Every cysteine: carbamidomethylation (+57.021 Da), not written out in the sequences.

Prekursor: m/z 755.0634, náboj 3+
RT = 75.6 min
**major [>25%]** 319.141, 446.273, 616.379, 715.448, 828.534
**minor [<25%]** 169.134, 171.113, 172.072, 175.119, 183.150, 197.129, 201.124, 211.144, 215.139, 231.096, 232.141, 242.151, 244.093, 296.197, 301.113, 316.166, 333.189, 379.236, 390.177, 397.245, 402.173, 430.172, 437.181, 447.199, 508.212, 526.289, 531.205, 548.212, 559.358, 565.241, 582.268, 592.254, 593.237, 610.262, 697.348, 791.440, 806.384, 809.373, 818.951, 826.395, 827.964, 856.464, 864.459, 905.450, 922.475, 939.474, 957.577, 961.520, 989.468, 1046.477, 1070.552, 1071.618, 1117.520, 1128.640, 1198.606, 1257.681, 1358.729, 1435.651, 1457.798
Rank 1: NGFAGYPVVTEGNELVGIITGR
Est. probability: 99%
Modified residues: none; Formula: C101H159N27O32; Error: +1.7 ppm; Explained intensity: 81%; Backbone bonds with an ion: 19 of 21; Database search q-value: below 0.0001; Protein: Inosine-5'-monophosphate dehydrogenase (guaB, A0A6L9JFE6); Protein's organism: Photorhabdus laumondii; Observed mass: 2262.168 Da
Assignments: 175.119 [y1]; 232.141 [y2]; 333.189 [y3]; 446.273 [y4]; 559.358 [y5]; 616.379 [y6]; 715.448 [y7]; 828.534 [y8]; 957.577 [y9]; 1071.618 [y10]; 1128.640 [y11]; 1257.681 [y12]; 1358.729 [y13]; 1457.798 [y14]; 172.072 [b2]; 319.141 [b3]; 390.177 [b4]; 447.199 [b5]; 610.262 [b6]; 806.384 [b8]; 905.450 [b9]; 1435.651 [b14]; 316.166 [y3-NH3]; 818.951 [y16-NH3(2+)]; 430.172 [b5-NH3]; 592.254 [b6-H2O]; 593.237 [b6-NH3]; 989.468 [b10-NH3]; 582.268 [a6]; 169.134 [int. PV-CO]; 171.113 [int. GI]; 197.129 [int. PV]; 201.124 [int. VT]; 215.139 [int. IT]; 231.096 [int. TE]; 244.093 [int. NE]; 296.197 [int. PVV]; 301.113 [int. EGN]; 397.245 [int. PVVT]; 526.289 [int. PVVTE]

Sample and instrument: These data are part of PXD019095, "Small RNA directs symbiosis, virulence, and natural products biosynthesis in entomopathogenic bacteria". The sample was prepared from Photorhabdus laumondii. Digestion of the proteins employed trypsin. The mass spectrometer used for acquisition was Q Exactive.